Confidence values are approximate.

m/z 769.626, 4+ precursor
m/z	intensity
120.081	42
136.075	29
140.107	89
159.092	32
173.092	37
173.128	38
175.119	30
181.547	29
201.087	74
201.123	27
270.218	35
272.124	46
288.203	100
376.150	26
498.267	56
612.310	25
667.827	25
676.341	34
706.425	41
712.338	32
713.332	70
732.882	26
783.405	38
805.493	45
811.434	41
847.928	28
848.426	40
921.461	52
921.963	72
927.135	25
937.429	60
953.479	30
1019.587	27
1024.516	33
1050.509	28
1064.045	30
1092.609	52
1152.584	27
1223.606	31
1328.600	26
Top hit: AEAEAWYQTK[+56.0262]FETLQAQAGK[+56.0262]HGDDLR
Confidence: 90%
Modifications: propionylation on K10 and propionylation on K20; Chemical formula: C136H203N37O45; Intensity explained: 56%; Bond coverage: 15 of 25; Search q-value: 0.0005; Protein: Keratin, type II cytoskeletal 7 (KRT7, P08729); Position in protein: 277-302; Taxon: Homo sapiens; Observed mass: 3074.475 Da; Order not fixed by the main ion series: A1-E2, E4-Q8, T9-K10, G19-K20, H21-D24
Peak annotations: y1 at 175.12 | y2 at 288.20 | y6 at 712.34 | y8 at 953.48 | y9 at 1024.52 | y10 at 1152.58 | y11 at 1223.61 | y11(2+) at 612.31 | y12(2+) at 676.34 | y13(2+) at 732.88 | y14(2+) at 783.41 | y15(2+) at 847.93 | y16(2+) at 921.46 | y18(2+) at 1064.05 | b2 at 201.09 | b3 at 272.12 | y12-17(2+) at 667.83 | a2 at 173.09 | imm. F at 120.08 | imm. Y at 136.08 | imm. W at 159.09 | y15(2+)+i at 848.43 | y16(2+)+i at 921.96

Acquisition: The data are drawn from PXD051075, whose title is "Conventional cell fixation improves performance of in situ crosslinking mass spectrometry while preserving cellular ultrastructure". Species listed for the study: Escherichia coli and Homo sapiens. Sample conditions: strain: A549; material: cells; treatment: 4% formaldehyde fixation; dose: 1 mM labeling reagent; time: 30 min labeling; medium: Ham's F-12K with 10% FBS. Digested with trypsin. Instrument: Orbitrap Eclipse (fragmentation by HCD).